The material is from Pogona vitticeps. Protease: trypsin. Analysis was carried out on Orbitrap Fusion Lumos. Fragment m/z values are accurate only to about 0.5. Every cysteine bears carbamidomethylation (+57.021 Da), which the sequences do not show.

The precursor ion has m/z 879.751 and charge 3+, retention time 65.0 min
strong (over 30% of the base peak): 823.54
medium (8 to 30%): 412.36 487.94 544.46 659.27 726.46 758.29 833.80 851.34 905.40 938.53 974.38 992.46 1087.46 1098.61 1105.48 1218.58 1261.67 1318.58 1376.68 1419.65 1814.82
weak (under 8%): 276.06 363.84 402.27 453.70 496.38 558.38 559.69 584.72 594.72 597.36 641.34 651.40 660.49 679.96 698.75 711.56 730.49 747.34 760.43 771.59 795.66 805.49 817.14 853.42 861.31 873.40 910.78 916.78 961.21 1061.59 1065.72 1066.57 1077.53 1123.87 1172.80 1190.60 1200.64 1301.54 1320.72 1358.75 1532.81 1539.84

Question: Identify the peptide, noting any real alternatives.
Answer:
- HGGEDYVFSLLTGYCDPPAGVNLR	99%

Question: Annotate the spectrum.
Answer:
  363.84 y7++
  402.27 y3
  412.36 y8++
  487.94 b9-H2O++
  544.46 b10-H2O++
  558.38 y5
  641.34 b6-H2O
  659.27 b6
  679.96 b13-H2O++
  726.46 y7
  758.29 b7
  805.49 y8-H2O
  823.54 y8
  905.40 b8
  938.53 y9
  974.38 b9-H2O
  992.46 b9
  1077.53 a10
  1087.46 b10-H2O
  1098.61 y10
  1105.48 b10
  1190.60 a11
  1200.64 b11-H2O
  1218.58 b11
  1261.67 y11
  1318.58 y12
  1358.75 b13-H2O
  1376.68 b13
  1419.65 y13
  1532.81 y14
  1539.84 b14
  1814.82 b16

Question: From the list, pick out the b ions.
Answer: b6, b7, b8, b9, b10, b11, b13, b14 and b16.